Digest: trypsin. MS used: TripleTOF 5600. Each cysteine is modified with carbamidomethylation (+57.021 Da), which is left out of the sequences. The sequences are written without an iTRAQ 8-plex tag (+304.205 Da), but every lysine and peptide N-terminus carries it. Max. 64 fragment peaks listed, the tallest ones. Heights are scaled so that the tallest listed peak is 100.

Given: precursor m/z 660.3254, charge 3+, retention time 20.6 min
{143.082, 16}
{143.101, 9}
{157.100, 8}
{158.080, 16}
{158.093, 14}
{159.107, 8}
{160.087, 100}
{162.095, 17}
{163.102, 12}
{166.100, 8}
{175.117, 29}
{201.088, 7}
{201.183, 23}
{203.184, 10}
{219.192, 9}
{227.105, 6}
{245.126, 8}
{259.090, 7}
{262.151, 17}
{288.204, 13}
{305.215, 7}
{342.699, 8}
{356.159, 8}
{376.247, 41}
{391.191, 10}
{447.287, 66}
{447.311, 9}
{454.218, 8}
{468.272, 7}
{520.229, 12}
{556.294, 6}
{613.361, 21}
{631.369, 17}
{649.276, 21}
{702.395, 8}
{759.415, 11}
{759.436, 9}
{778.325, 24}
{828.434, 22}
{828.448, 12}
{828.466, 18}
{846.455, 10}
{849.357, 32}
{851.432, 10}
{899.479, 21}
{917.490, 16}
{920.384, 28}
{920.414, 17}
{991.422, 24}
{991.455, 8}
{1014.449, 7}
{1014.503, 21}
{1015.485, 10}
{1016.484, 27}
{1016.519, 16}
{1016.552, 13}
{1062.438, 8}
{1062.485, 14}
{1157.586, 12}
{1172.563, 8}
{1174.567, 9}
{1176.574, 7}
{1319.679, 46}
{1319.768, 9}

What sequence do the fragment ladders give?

Neutral mass 1977.954 Da (precursor m/z 660.3254, 3+).

y series (read from the C-terminus; start 19.018, water plus a proton):
y1 175.117: +156.099 = R
y2 262.151: +87.034 = S
y3 391.191: +129.040 = E
y4 520.229: +129.038 = E
y5 649.276: +129.047 = E
y6 778.325: +129.049 = E
y7 849.357: +71.032 = A
y8 920.384: +71.027 = A
y9 991.422: +71.038 = A
Between the last y ion and the whole peptide (MH+): 987.54 = an unread stretch

b series, reading in from the N-terminus, initial value a proton (1.007):
b1 376.247: +375.240 = A with the terminal +304.21
b2 447.287: +71.040 = A
b4 631.369: +184.082 = a mass that would fit P + S
b5 702.395: +71.026 = A
b6 759.436: +57.041 = G
b7 846.455: +87.019 = S
b8 917.490: +71.035 = A

Across the two ladders, b 917.490 to the complement of y 991.422: 71.06 = A

From these steps alone: AA<gap 184.082>AGSAAAAAEEEESR.

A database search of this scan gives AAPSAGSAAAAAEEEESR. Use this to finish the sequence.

- PS: calculated 184.085, observed 184.082
Its calculated mass is 1977.955 Da, and the precursor gives 1977.954.

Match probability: 0.99
Peak identities: 143.082 is AA internal; 158.093 is y1-NH3; 175.117 is y1; 245.126 is y2-NH3; 259.090 is EE internal; 262.151 is y2; 376.247 is b1; 391.191 is y3; 447.287 is b2; 520.229 is y4; 613.361 is b4-H2O; 631.369 is b4; 649.276 is y5; 702.395 is b5; 759.436 is b6; 778.325 is y6; 828.448 is b7-H2O; 846.455 is b7; 849.357 is y7; 899.479 is b8-H2O; 917.490 is b8; 920.384 is y8; 991.422 is y9; 1062.485 is y10